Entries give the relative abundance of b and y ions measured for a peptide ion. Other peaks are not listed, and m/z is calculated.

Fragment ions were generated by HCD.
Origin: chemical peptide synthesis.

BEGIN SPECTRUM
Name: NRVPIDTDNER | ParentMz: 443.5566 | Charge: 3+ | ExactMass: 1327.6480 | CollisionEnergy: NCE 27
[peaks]
370.220,999 <b3>
749.306,537 <y6>
634.279,322 <y5>
234.140,225 <b4++>
533.231,221 <y4>
418.204,206 <y3>
580.357,147 <b5>
695.383,141 <b6>
271.151,115 <b2>
185.614,62 <b3++>
175.119,50 <y1>
317.643,47 <y5++>
862.390,30 <y7>
467.272,29 <b4>
480.225,23 <y8++>
304.162,20 <y2>
348.195,19 <b6++>
398.719,16 <b7++>
607.810,9 <y10++>
375.157,7 <y6++>
290.682,6 <b5++>
END SPECTRUM

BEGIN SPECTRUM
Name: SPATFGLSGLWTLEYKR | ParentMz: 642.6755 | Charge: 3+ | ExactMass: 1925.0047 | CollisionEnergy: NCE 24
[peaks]
711.891,999 <y12++>
785.425,983 <y13++>
871.467,892 <y15++>
835.949,792 <y14++>
357.177,328 <b4>
185.092,318 <b2>
256.129,294 <b3>
809.452,228 <y6>
626.838,214 <y10++>
708.404,145 <y5>
683.380,144 <y11++>
595.320,126 <y4>
995.531,113 <y7>
931.488,109 <b10>
583.322,105 <y9++>
504.245,88 <b5>
175.119,82 <y1>
674.351,69 <b7>
498.269,64 <y7++>
818.404,56 <b9>
466.277,46 <y3>
354.706,35 <y5++>
1252.668,33 <y10>
303.214,33 <y2>
405.229,31 <y6++>
761.383,28 <b8>
1165.636,28 <y9>
554.811,23 <y8++>
END SPECTRUM

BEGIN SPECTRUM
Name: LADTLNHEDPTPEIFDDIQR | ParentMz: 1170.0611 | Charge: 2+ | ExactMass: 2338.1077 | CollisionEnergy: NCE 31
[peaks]
1330.664,999 <y11>
1009.458,561 <b9>
1132.563,325 <y9>
416.262,312 <y3>
531.289,296 <y4>
1445.691,237 <y12>
894.432,208 <b8>
765.389,186 <b7>
1574.733,148 <y13>
793.384,142 <y6>
913.421,132 <y15++>
856.400,130 <y14++>
175.119,124 <y1>
1020.487,123 <y17++>
401.203,99 <b4>
906.468,82 <y7>
1711.792,76 <y14>
628.330,57 <b6>
1207.559,54 <b11>
646.315,51 <y5>
303.178,51 <y2>
904.921,50 <b16++>
514.287,49 <b5>
1078.000,42 <y18++>
300.155,42 <b3>
1433.654,41 <b13>
1233.611,38 <y10>
1546.738,33 <b14>
1113.519,30 <y19++>
969.963,29 <y16++>
1106.511,27 <b10>
1825.835,27 <y15>
847.407,26 <b15++>
185.128,24 <b2>
1923.861,24 <b17>
1808.834,23 <b16>
1035.510,16 <y8>
END SPECTRUM

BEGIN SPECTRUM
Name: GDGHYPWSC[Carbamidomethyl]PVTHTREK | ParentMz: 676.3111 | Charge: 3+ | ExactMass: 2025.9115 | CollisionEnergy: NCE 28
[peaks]
749.367,999 <y12++>
530.199,389 <b5>
830.899,357 <y13++>
967.532,253 <y8>
367.136,188 <b4>
771.411,188 <y6>
484.270,167 <y8++>
1060.394,75 <b9>
700.841,73 <y11++>
607.801,60 <y10++>
533.304,56 <y4>
1214.595,50 <y10>
900.363,49 <b8>
564.285,47 <y9++>
386.209,46 <y6++>
147.113,35 <y1>
530.701,33 <b9++>
870.479,31 <y7>
813.331,20 <b7>
407.169,19 <b7++>
432.257,17 <y3>
335.685,15 <y5++>
1127.563,12 <y9>
450.685,11 <b8++>
END SPECTRUM

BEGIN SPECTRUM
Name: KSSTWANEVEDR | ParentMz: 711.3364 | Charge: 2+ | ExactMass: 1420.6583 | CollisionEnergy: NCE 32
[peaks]
832.380,999 <y7>
1293.571,909 <y11>
1018.459,707 <y8>
175.119,668 <y1>
1206.539,646 <y10>
761.342,498 <y6>
1119.506,344 <y9>
290.146,285 <y2>
518.257,267 <y4>
647.289,192 <y11++>
647.299,192 <y5>
216.134,163 <b2>
419.188,142 <y3>
590.293,88 <b5>
1247.554,86 <b11>
303.166,78 <b3>
904.416,67 <b8>
661.330,66 <b6>
404.214,52 <b4>
1003.484,40 <b9>
1132.527,38 <b10>
509.733,27 <y8++>
775.373,26 <b7>
END SPECTRUM